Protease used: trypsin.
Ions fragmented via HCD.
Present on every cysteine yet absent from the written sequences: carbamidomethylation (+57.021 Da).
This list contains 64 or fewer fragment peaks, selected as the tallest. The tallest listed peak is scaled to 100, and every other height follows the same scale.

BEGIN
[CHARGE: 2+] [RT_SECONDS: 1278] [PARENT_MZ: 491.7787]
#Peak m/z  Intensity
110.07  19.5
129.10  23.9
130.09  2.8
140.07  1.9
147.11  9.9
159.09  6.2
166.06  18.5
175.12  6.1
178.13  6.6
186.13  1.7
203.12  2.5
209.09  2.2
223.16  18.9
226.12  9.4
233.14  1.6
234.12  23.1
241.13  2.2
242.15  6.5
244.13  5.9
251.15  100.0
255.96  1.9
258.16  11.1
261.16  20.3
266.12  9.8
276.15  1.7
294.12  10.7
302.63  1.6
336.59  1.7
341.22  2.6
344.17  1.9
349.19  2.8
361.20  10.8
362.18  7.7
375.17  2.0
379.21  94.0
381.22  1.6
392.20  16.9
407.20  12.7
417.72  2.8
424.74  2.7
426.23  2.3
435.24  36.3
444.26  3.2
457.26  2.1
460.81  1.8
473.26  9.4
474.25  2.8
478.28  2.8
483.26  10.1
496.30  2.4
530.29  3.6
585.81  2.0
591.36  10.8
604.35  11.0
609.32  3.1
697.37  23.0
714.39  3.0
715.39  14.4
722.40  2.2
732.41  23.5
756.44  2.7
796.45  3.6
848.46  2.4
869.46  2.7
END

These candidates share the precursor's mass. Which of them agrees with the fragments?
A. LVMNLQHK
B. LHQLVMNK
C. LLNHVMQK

Option B, LHQLVMNK.

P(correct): 0.99
Peak labels: [(110.07, "immonium H"), (129.10, "y1-H2O"), (130.09, "y1-NH3"), (147.11, "y1"), (223.16, "a2"), (233.14, "b2-H2O"), (242.15, "internal QL"), (244.13, "y2-NH3"), (251.15, "b2"), (261.16, "y2"), (266.12, "internal HQ"), (341.22, "internal QLV"), (361.20, "b3-H2O"), (362.18, "b3-NH3"), (375.17, "y3-NH3"), (379.21, "b3"), (392.20, "y3"), (435.24, "y7++"), (478.28, "internal HQLV"), (591.36, "b5"), (604.35, "y5"), (722.40, "b6"), (732.41, "y6"), (869.46, "y7")]